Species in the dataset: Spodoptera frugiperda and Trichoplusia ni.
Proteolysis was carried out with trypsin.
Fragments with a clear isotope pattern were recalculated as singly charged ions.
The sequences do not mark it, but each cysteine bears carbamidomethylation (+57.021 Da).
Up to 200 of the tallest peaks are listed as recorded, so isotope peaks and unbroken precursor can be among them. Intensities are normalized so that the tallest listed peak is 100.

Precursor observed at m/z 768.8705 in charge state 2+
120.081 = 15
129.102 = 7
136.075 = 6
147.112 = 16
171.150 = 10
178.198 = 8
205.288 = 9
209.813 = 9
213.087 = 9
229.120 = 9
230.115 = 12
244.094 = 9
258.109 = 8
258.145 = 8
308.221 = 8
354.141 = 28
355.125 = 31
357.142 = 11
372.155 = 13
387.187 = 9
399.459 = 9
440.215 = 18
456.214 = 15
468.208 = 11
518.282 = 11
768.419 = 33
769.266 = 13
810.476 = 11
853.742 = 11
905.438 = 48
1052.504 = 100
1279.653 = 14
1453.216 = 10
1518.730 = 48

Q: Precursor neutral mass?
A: Multiplying (m/z − 1.00728) by 2 gives a neutral mass of 1535.726 Da.

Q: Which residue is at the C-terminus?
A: Lysine, K.

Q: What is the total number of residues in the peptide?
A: Its length is 12 residues.

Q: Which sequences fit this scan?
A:
#1 QENIFSNWLEEK - high, 99%

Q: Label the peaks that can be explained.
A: 147.11 y1, 518.28 y4, 905.44 y7, 1052.50 y8, 1279.65 y10, 258.11 b2, 372.16 b3, 129.10 y1-H2O, 258.15 y2-H2O, 387.19 y3-H2O, 354.14 b3-H2O, 355.13 b3-NH3, 468.21 b4-NH3, 230.12 a2, 244.09 int. EN, 120.08 Imm-F

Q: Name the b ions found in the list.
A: b2 and b3.

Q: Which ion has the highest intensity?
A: That's y8 at m/z 1052.504, in other words the last 8 residues (FSNWLEEK), charge 1+.

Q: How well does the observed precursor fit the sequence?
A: Theory gives m/z 768.8701; the error is then +0.5 ppm.

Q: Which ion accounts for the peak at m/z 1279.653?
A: mz=1279.653; ion=y10; description=the last 10 residues (NIFSNWLEEK), charge 1+